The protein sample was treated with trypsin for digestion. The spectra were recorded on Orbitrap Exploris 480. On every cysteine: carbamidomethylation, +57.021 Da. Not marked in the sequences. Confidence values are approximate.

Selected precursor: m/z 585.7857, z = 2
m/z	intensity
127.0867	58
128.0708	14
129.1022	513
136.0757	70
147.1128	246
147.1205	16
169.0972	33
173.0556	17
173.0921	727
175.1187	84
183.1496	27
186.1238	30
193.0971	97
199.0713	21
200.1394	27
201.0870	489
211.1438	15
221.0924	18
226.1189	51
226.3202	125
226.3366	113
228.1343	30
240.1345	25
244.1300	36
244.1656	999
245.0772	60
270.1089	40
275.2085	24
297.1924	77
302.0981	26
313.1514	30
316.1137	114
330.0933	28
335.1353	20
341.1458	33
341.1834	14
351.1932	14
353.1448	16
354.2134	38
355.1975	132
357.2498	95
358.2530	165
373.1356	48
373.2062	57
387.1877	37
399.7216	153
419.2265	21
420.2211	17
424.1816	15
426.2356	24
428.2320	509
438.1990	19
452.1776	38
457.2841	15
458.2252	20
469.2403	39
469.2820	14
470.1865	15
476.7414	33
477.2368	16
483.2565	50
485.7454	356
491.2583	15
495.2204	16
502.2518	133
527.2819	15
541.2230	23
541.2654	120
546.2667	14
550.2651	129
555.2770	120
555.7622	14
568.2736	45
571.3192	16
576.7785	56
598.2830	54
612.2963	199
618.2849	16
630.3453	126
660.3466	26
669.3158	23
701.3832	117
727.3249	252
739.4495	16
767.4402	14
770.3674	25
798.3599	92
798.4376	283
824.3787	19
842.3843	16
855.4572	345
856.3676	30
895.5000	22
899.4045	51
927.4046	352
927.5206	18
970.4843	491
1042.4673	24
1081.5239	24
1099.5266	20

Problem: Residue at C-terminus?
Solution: It is lysine (K).

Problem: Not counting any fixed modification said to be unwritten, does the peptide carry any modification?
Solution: Modifications to report: none.

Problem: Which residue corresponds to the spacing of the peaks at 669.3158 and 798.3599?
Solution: Observed difference: 129.0441. Matching residue: glutamate (E). Residue mass: 129.0426.

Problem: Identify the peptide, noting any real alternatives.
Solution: {"AEDGPAKEEPK": "near certain, 99%"}

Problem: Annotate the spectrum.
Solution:
* 129.1022 = y1-H2O
* 147.1128 = y1
* 169.0972 = internal PA
* 173.0556 = internal DG
* 173.0921 = a2
* 200.1394 = internal AK
* 201.0870 = b2
* 226.1189 = internal GPA
* 244.1656 = y2
* 245.0772 = internal ED
* 270.1089 = internal DGP
* 297.1924 = internal PAK
* 302.0981 = internal EDG
* 316.1137 = b3
* 341.1458 = internal DGPA
* 351.1932 = y6²⁺
* 354.2134 = internal GPAK
* 355.1975 = y3-H2O
* 373.1356 = b4
* 373.2062 = y3
* 387.1877 = internal KEE
* 399.7216 = y7²⁺
* 419.2265 = y8-H2O²⁺
* 426.2356 = internal PAKE
* 428.2320 = y8²⁺
* 452.1776 = b5-H2O
* 458.2252 = internal AKEE
* 470.1865 = b5
* 476.7414 = y9-H2O²⁺
* 477.2368 = y9-NH3²⁺
* 485.7454 = y9²⁺
* 502.2518 = y4
* 541.2230 = b6
* 541.2654 = y10-H2O²⁺
* 550.2651 = y10²⁺
* 555.2770 = internal PAKEE
* 576.7785 = prec-H2O²⁺
* 630.3453 = y5
* 669.3158 = b7
* 701.3832 = y6
* 770.3674 = a8
* 798.3599 = b8
* 798.4376 = y7
* 855.4572 = y8
* 899.4045 = a9
* 927.4046 = b9
* 970.4843 = y9
* 1081.5239 = y10-H2O
* 1099.5266 = y10

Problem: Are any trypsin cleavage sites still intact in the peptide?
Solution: The enzyme failed to cut after K7, giving a count of 1.

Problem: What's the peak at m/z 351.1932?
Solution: The ion y6²⁺ accounts for m/z 351.1932: the last 6 residues (AKEEPK), charge 2+.

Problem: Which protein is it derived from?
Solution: Neuromodulin (Gap43, P07936), residues 147 to 157.

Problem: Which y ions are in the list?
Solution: y1, y2, y3, y4, y5, y6, y7, y8, y9 and y10.